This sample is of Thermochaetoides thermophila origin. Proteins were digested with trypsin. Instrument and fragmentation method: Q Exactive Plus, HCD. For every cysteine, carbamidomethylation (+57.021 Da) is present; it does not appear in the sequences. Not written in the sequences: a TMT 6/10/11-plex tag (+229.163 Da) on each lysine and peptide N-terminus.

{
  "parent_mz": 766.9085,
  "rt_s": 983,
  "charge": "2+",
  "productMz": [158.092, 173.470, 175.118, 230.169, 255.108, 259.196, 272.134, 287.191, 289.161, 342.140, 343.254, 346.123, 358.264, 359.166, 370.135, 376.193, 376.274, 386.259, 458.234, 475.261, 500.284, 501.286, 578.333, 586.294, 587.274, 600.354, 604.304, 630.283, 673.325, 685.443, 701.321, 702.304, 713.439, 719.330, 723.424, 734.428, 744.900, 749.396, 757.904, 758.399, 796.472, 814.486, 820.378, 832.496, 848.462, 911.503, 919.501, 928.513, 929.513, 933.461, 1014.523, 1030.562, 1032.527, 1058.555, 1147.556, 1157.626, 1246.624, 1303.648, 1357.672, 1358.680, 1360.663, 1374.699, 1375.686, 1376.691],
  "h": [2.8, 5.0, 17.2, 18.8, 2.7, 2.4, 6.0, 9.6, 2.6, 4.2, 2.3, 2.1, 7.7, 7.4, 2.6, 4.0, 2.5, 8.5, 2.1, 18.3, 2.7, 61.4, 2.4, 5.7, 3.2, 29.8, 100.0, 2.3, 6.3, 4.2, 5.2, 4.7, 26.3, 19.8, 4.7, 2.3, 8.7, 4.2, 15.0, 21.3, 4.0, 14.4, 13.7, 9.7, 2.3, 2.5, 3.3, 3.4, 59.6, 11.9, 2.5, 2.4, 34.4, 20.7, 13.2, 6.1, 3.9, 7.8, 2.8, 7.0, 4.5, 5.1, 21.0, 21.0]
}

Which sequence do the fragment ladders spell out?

Converting the precursor at m/z 766.9085 (2+) to neutral mass gives 1531.802 Da.

The y series is read from the C-terminus and starts from water plus a proton (19.018):
y1 175.118: +156.100 = R
y2 289.161: +114.043 = N
y3 376.193: +87.032 = S
y4 475.261: +99.068 = V
y5 604.304: +129.043 = E
y6 719.330: +115.026 = a mass that would fit D
y7 820.378: +101.048 = T
y8 933.461: +113.083 = L/I
y9 1032.527: +99.066 = V
y10 1147.556: +115.029 = D
y11 1246.624: +99.068 = V
The whole peptide (MH+) lies 286.19 above the last y ion, matching G with the terminal +229.16

The b-ion series, read from the N-terminus, with a start of 1.007 (one proton):
b1 287.191: +286.184 = G with the terminal +229.16
b2 386.259: +99.068 = V
b3 501.286: +115.027 = D
b4 600.354: +99.068 = V
b5 713.439: +113.085 = L/I
b6 814.486: +101.047 = T
b7 929.513: +115.027 = a mass that would fit D
b8 1058.555: +129.042 = E
b9 1157.626: +99.071 = V
The last b ion falls 357.17 short of MH+ minus water, which corresponds to residues left unassigned

The steps fix GVDVLT<gap 115.027>EVSNR, where a mass stands for residues that they leave open. Leu and Ile weigh the same, so both are written L.

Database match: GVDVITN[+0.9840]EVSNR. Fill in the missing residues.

115.027 Da is N[+0.9840], whose residues add up to 115.027.
Total: 1531.804 Da calculated, 1531.802 Da from the precursor.

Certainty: confident
Peaks accounted for:
  158.092 y1-NH3
  175.118 y1
  230.169 cleaved tag
  259.196 a1
  272.134 y2-NH3
  287.191 b1
  289.161 y2
  346.123 internal TN[+0.9840]E
  358.264 a2
  359.166 y3-NH3
  376.193 y3
  386.259 b2
  458.234 y4-NH3
  475.261 y4
  501.286 b3
  586.294 y5-H2O
  587.274 y5-NH3
  600.354 b4
  604.304 y5
  685.443 a5
  701.321 y6-H2O
  702.304 y6-NH3
  713.439 b5
  719.330 y6
  757.904 precursor-H2O^2
  758.399 precursor-NH3^2
  796.472 b6-H2O
  814.486 b6
  820.378 y7
  911.503 b7-H2O
  929.513 b7
  933.461 y8
  1014.523 y9-H2O
  1030.562 a8
  1032.527 y9
  1058.555 b8
  1147.556 y10
  1157.626 b9
  1246.624 y11